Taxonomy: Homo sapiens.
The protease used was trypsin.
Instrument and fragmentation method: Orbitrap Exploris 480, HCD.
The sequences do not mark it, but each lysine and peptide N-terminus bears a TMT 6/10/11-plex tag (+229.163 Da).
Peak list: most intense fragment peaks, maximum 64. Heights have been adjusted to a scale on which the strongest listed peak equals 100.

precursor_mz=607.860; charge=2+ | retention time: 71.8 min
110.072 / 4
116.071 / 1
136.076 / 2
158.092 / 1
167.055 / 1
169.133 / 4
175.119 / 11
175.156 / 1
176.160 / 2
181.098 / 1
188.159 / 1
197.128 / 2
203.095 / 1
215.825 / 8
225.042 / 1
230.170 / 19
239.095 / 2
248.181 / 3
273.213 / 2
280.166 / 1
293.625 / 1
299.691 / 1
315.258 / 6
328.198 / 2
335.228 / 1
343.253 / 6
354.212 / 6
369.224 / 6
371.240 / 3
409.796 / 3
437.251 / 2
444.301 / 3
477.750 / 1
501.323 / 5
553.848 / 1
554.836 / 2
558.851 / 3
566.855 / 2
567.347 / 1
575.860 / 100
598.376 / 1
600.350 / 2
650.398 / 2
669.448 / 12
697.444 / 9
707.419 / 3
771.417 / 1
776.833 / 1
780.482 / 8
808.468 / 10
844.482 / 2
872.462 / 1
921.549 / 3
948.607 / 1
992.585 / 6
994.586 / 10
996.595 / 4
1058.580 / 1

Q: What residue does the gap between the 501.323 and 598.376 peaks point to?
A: Between the peaks lies a gap of 97.053, matching proline (P), for which the residue mass is 97.053.

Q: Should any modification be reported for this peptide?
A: Yes, as follows: oxidation on M6.

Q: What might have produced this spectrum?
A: LTGPVM[Oxidation]PVR
Confidence: secure, 99%

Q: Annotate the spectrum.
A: 575.860 (prec-CH4SO++), 230.170 (whole tag), 669.448 (a5), 175.119 (y1), 808.468 (y8-CH4SO), 697.444 (b5), 780.482 (b6-CH4SO), 315.258 (a1), 354.212 (y3-NH3), 343.253 (b1), 501.323 (b3), 371.240 (y3), 707.419 (y7-CH4SO), 444.301 (b2), 650.398 (y6-CH4SO), 844.482 (b6), 872.462 (y8), 598.376 (b4), 771.417 (y7), 158.092 (y1-NH3)

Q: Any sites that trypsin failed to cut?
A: None were missed.